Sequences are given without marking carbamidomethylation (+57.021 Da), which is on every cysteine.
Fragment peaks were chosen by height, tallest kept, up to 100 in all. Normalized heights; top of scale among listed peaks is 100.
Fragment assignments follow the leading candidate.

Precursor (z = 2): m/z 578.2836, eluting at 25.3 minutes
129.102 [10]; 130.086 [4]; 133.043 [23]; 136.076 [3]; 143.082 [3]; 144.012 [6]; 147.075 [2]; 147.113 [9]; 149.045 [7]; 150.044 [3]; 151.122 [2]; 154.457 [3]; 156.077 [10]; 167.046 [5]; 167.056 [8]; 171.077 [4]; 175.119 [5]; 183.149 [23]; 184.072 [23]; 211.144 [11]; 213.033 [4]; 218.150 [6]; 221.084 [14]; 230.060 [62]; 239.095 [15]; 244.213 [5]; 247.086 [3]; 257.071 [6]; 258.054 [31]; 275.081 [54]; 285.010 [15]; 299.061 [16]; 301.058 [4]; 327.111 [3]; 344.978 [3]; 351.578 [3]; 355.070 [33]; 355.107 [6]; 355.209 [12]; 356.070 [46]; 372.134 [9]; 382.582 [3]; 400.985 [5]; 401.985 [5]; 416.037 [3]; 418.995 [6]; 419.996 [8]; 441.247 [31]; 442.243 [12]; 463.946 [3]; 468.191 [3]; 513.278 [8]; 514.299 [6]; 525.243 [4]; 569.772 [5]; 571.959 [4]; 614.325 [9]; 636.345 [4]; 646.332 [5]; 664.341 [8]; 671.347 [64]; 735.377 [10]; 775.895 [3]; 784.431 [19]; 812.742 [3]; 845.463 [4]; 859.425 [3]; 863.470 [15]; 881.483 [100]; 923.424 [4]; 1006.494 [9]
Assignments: 147.113 y1+, 218.150 y2+, 355.209 y3+, 442.243 y4+, 513.278 y5+, 614.325 y6+, 671.347 y7+, 784.431 y8+, 881.483 y9+, 441.247 y9++, 275.081 b2+, 372.134 b3+, 129.102 y1-H2O+, 130.086 y1-NH3+, 863.470 y9-H2O+, 257.071 b2-H2O+, 258.054 b2-NH3+, 355.107 b3-NH3+, 468.191 b4-NH3+, 133.043 a1+, 247.086 a2+, 569.772 prec-NH3++, 183.149 PL-CO internal, 211.144 PL internal
Best candidate: CNPLGTASHAK (99%)
Molecular formula: C47H78N16O16S | Calculated mass: 1154.5502 Da | Matched intensity: 54% | Measured neutral mass: 1154.553 Da | Residues the ladder does not order: C1-N2

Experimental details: organism=Entamoeba histolytica HM-1:IMSS. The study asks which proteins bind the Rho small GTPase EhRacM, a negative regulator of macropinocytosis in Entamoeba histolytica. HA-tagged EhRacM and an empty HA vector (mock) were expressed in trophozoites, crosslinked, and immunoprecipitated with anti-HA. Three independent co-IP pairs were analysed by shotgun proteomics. Conditions of this sample: strain: HM-1:IMSS; material: trophozoites; genotype: empty vector (pEhEx-HA mock); treatment: DSP crosslinking; medium: BIS medium; extract: anti-HA co-immunoprecipitation eluate. Proteins were digested with trypsin. Instrument = Orbitrap Fusion Lumos.